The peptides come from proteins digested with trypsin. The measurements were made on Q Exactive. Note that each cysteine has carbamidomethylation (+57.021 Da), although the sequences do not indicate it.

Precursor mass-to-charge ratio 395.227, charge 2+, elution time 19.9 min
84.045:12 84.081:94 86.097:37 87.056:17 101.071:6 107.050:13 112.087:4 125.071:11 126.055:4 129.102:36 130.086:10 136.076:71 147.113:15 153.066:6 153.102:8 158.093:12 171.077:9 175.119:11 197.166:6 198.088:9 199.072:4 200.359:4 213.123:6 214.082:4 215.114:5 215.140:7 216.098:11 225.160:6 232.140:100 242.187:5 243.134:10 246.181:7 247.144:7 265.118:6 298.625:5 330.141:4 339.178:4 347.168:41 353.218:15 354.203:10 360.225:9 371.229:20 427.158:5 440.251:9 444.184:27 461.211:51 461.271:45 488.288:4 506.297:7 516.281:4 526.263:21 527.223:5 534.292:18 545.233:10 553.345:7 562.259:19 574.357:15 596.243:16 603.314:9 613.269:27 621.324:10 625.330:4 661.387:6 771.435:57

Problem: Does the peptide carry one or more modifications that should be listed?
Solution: No reportable modification.

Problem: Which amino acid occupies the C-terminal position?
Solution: K = lysine.

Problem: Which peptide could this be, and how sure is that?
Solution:
  QSLTNVK 99%

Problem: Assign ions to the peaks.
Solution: 84.045 [immonium Q-NH3], 84.081 [immonium K-NH3], 86.097 [immonium L/I], 87.056 [immonium N], 101.071 [a1], 129.102 [y1-H2O], 130.086 [y1-NH3], 147.113 [y1], 198.088 [b2-H2O], 199.072 [b2-NH3], 216.098 [b2], 246.181 [y2], 360.225 [y3], 461.271 [y4], 526.263 [b5-H2O], 574.357 [y5], 625.330 [b6-H2O], 661.387 [y6]
Probable second peptide in the scan: KLEYSTNDGR, charge 3, m/z 394.86; its peaks: 175.119 [y1], 232.140 [y2], 242.187 [b2], 347.168 [y3], 371.229 [b3], 461.211 [y4], 534.292 [b4], 562.259 [y5], 621.324 [b5]